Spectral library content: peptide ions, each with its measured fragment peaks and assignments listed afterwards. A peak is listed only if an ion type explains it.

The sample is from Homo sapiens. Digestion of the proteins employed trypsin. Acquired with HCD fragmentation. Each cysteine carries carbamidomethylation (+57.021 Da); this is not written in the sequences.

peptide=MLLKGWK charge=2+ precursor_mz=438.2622
  m/z:104.053 I:419 ion:imm(M)
  m/z:129.103 I:616 ion:y1-H2O
  m/z:130.087 I:164 ion:y1-NH3
  m/z:147.113 I:218 ion:y1
  m/z:159.092 I:19 ion:imm(W)
  m/z:217.137 I:999 ion:a2
  m/z:242.187 I:84 ion:internal LK
  m/z:245.132 I:293 ion:b2
  m/z:316.200 I:65 ion:y5²⁺
  m/z:333.191 I:60 ion:y2
  m/z:372.204 I:36 ion:y3-H2O
  m/z:372.743 I:118 ion:y6²⁺
  m/z:390.214 I:267 ion:y3
  m/z:485.287 I:22 ion:internal LKGW
  m/z:500.298 I:48 ion:y4-H2O
  m/z:518.310 I:219 ion:y4
  m/z:631.393 I:659 ion:y5
  m/z:729.410 I:15 ion:b6
  m/z:744.478 I:367 ion:y6
Chance of being right: 99%

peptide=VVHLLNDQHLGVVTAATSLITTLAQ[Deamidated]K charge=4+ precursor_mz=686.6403
  m/z:147.113 I:67 ion:y1
  m/z:276.157 I:46 ion:y2
  m/z:336.203 I:286 ion:b3
  m/z:347.191 I:139 ion:y3
  m/z:387.221 I:48 ion:b7-H2O²⁺
  m/z:449.286 I:80 ion:b4
  m/z:460.279 I:66 ion:y4
  m/z:528.784 I:53 ion:b9²⁺
  m/z:561.326 I:200 ion:y5
  m/z:585.322 I:77 ion:b10²⁺
  m/z:613.836 I:166 ion:b11²⁺
  m/z:662.373 I:999 ion:y6
  m/z:712.906 I:374 ion:b13²⁺
  m/z:754.422 I:429 ion:b14-H2O²⁺
  m/z:754.921 I:583 ion:b14-NH3²⁺
  m/z:763.428 I:318 ion:b14²⁺
  m/z:763.929 I:343 ion:b14²⁺ isotope
  m/z:775.457 I:995 ion:y7
  m/z:789.939 I:357 ion:b15-H2O²⁺
  m/z:790.439 I:639 ion:b15-NH3²⁺
  m/z:798.952 I:257 ion:b15²⁺
  m/z:834.458 I:302 ion:b16²⁺
  m/z:834.961 I:408 ion:b16²⁺ isotope
  m/z:875.991 I:121 ion:b17-H2O²⁺
  m/z:876.480 I:239 ion:b17-NH3²⁺
  m/z:888.541 I:305 ion:y8
  m/z:919.503 I:160 ion:b8
  m/z:919.997 I:275 ion:b18-NH3²⁺
  m/z:975.575 I:224 ion:y9
  m/z:977.046 I:50 ion:y19²⁺
  m/z:1076.618 I:71 ion:y10
Chance of being right: 99%

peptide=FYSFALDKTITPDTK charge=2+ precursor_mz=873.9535
  m/z:120.080 I:284 ion:imm(F)
  m/z:129.102 I:229 ion:y1-H2O
  m/z:130.086 I:84 ion:y1-NH3
  m/z:136.075 I:232 ion:imm(Y)
  m/z:147.112 I:247 ion:y1
  m/z:207.112 I:42 ion:internal SF-CO
  m/z:213.086 I:43 ion:internal PD
  m/z:230.149 I:99 ion:y2-H2O
  m/z:235.107 I:54 ion:internal SF
  m/z:248.160 I:999 ion:y2
  m/z:251.102 I:33 ion:internal YS
  m/z:283.143 I:572 ion:a2
  m/z:306.143 I:111 ion:internal SFA
  m/z:311.138 I:304 ion:b2
  m/z:314.134 I:52 ion:internal TPD
  m/z:363.186 I:57 ion:y3
  m/z:380.159 I:154 ion:b3-H2O
  m/z:398.170 I:233 ion:b3
  m/z:442.229 I:73 ion:y4-H2O
  m/z:460.239 I:853 ion:y4
  m/z:469.207 I:59 ion:internal YSFA
  m/z:527.229 I:94 ion:b4-H2O
  m/z:561.286 I:284 ion:y5
  m/z:588.280 I:45 ion:a5
  m/z:598.265 I:48 ion:b5-H2O
  m/z:601.834 I:46 ion:y11²⁺
  m/z:616.276 I:89 ion:b5
  m/z:674.369 I:71 ion:y6
  m/z:675.367 I:150 ion:y12²⁺
  m/z:709.877 I:44 ion:y13-H2O²⁺
  m/z:718.883 I:361 ion:y13²⁺
  m/z:729.357 I:43 ion:b6
  m/z:775.417 I:132 ion:y7
  m/z:800.415 I:122 ion:y14²⁺
  m/z:844.386 I:56 ion:b7
  m/z:864.942 I:127 ion:precursor-H2O²⁺
  m/z:903.511 I:127 ion:y8
  m/z:972.478 I:36 ion:b8
  m/z:1018.538 I:252 ion:y9
  m/z:1073.528 I:70 ion:b9
  m/z:1131.622 I:232 ion:y10
  m/z:1168.599 I:75 ion:b10-H2O
  m/z:1186.613 I:98 ion:b10
  m/z:1202.660 I:188 ion:y11
  m/z:1269.656 I:58 ion:b11-H2O
  m/z:1287.658 I:161 ion:b11
  m/z:1349.729 I:61 ion:y12
  m/z:1436.759 I:178 ion:y13
  m/z:1499.737 I:133 ion:b13
Chance of being right: 99%

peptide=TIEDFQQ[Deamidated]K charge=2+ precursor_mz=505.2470
  m/z:101.072 I:117 ion:imm(Q)
  m/z:102.055 I:59 ion:imm(E)
  m/z:120.081 I:160 ion:imm(F)
  m/z:129.102 I:169 ion:y1-H2O
  m/z:130.087 I:77 ion:y1-NH3
  m/z:147.113 I:125 ion:y1
  m/z:187.144 I:999 ion:a2
  m/z:215.139 I:127 ion:b2
  m/z:217.082 I:33 ion:internal ED-CO
  m/z:245.078 I:43 ion:internal ED
  m/z:258.145 I:68 ion:y2-H2O
  m/z:276.137 I:55 ion:internal FQ
  m/z:276.154 I:62 ion:y2
  m/z:386.203 I:41 ion:y3-H2O
  m/z:387.187 I:55 ion:y3-NH3
  m/z:391.161 I:45 ion:internal DFQ
  m/z:404.215 I:32 ion:y3
  m/z:405.175 I:28 ion:internal FQQ[Deamidated]
  m/z:520.206 I:32 ion:internal EDFQ
  m/z:551.283 I:118 ion:y4
  m/z:666.309 I:105 ion:y5
  m/z:777.341 I:93 ion:y6-H2O
  m/z:795.352 I:461 ion:y6
  m/z:908.437 I:31 ion:y7
Chance of being right: 98%

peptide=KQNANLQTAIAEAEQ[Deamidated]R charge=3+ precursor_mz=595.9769
  m/z:101.072 I:170 ion:imm(Q)
  m/z:102.056 I:122 ion:imm(E)
  m/z:120.081 I:289 ion:b2-H2O²⁺
  m/z:175.119 I:296 ion:y1
  m/z:304.162 I:173 ion:y2
  m/z:433.205 I:90 ion:y3
  m/z:440.736 I:185 ion:b8-H2O²⁺
  m/z:476.255 I:111 ion:b9-H2O²⁺
  m/z:504.241 I:292 ion:y4
  m/z:539.258 I:139 ion:b5-NH3
  m/z:556.284 I:182 ion:b5
  m/z:633.283 I:447 ion:y5
  m/z:669.368 I:169 ion:b6
  m/z:704.321 I:999 ion:y6
  m/z:797.426 I:118 ion:b7
  m/z:817.404 I:696 ion:y7
  m/z:880.467 I:133 ion:b8-H2O
  m/z:888.443 I:275 ion:y8
  m/z:969.513 I:204 ion:b9
  m/z:989.489 I:321 ion:y9
Chance of being right: 99%